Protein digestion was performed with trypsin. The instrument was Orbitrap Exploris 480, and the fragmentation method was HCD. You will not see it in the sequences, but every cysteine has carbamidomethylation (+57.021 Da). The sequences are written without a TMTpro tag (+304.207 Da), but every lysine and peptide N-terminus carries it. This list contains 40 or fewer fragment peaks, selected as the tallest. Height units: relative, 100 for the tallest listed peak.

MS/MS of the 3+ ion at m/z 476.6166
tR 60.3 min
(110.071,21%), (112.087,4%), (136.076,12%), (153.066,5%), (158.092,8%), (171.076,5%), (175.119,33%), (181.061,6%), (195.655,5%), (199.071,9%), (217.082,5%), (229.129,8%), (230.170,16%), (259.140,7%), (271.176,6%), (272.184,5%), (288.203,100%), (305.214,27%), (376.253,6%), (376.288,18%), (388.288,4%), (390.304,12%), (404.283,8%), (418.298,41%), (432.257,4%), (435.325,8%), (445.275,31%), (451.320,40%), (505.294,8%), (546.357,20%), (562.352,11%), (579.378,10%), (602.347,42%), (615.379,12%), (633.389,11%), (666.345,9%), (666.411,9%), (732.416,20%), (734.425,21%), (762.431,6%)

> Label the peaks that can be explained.
451.320 y1, 579.378 y2, 666.411 y3, 418.298 b1, 546.357 b2, 633.389 b3, 762.431 b4, 562.352 y2-NH3, 615.379 b3-H2O, 390.304 a1, 305.214 whole tag

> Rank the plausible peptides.
LQSESQK
Estimated probability: 99%

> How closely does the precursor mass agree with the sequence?
The theoretical m/z is 476.6165, which gives an error of +0.2 ppm.

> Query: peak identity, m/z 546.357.
The ion b2 accounts for m/z 546.357: the first 2 residues (LQ), charge 1+.

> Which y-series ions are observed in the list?
y1, y2 and y3.

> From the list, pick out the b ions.
b1, b2, b3 and b4.